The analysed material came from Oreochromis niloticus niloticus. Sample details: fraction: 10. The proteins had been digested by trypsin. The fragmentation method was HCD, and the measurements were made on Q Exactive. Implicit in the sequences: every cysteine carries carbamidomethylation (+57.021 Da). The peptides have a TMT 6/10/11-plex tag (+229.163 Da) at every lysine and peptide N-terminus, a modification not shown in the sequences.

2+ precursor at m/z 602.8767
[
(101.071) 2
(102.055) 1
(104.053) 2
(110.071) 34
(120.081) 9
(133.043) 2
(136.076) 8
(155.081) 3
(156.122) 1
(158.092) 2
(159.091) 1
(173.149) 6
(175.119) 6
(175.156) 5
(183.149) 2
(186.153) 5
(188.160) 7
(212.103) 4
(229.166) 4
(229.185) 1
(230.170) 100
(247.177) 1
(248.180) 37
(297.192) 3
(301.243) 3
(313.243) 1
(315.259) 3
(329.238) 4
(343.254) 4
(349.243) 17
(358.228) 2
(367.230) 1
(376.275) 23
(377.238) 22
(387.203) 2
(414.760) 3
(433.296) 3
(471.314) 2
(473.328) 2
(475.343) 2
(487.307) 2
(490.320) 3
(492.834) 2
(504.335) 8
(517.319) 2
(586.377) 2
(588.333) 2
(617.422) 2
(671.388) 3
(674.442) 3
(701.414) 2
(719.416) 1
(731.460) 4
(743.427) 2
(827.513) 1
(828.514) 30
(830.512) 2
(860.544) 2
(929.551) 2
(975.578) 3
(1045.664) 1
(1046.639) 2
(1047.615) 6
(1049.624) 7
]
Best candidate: FPGGIQK 0.99
Modified residues: only the fixed ones; Molecular formula: C51[13C]8H95N11[15N]2O13; Protein: Alpha-galactosidase (NAGA, A0A669EQ22); Residues: 100-106; Taxon: Oreochromis niloticus; Measured neutral mass: 1203.739 Da; Order taken from the database: none
Peaks accounted for: 376.275 = y1, 504.335 = y2, 617.422 = y3, 674.442 = y4, 731.460 = y5, 828.514 = y6, 414.760 = y6^2+, 377.238 = b1, 588.333 = b4, 701.414 = b5, 487.307 = y2-NH3, 349.243 = a1, 212.103 = int(PGG), 101.071 = imm(Q), 120.081 = imm(F), 230.170 = whole tag